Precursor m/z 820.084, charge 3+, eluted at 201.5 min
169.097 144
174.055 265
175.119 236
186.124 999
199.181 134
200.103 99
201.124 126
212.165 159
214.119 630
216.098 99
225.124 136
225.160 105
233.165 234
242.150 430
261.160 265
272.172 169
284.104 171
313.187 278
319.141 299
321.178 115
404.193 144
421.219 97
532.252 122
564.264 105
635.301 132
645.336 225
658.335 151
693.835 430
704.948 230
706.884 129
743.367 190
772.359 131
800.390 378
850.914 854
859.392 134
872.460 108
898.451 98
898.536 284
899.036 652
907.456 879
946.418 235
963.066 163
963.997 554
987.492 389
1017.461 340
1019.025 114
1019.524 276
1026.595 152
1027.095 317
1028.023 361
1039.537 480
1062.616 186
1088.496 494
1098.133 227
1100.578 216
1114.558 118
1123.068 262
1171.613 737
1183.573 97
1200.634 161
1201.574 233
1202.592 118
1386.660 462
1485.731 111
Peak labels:
321.178  y(3)
564.264  y(6)
635.301  y(7)
772.359  y(8)
859.392  y(9)
946.418  y(10)
1017.461  y(11)
1088.496  y(12)
1201.574  y(13)
1386.660  y(15)
693.835  y(15) 2+
1485.731  y(16)
743.367  y(16) 2+
800.390  y(17) 2+
850.914  y(18) 2+
907.456  y(19) 2+
963.997  y(20) 2+
1028.023  y(21) 2+
1123.068  y(22) 2+
214.119  b(2)
404.193  b(3)
532.252  b(4)
645.336  b(5)
1183.573  y(13)-H2O
898.451  y(19)-H2O 2+
1019.025  y(21)-H2O 2+
1019.524  y(21)-NH3 2+
1114.558  y(22)-NH3 2+
186.124  a(2)
216.098  internal TN
242.150  internal QL
313.187  internal QLA
319.141  internal W[Trp->Kynurenin]Q
Proposed peptide: NVW[Trp->Kynurenin]QLLTNVGQLAASSHAGGESSK
How sure: 90%
Mods: oxidation to kynurenine on W3; Matched intensity: 59%; Bonds covered: 17 of 23; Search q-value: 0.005

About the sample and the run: The biological material was derived from Drosophila melanogaster. Conditions of this sample: strain: S2R+; material: cells; genotype: control knockdown (lacZ dsRNA). Proteins were subjected to digestion with trypsin. Recorded with HCD fragmentation (instrument: Q Exactive Plus).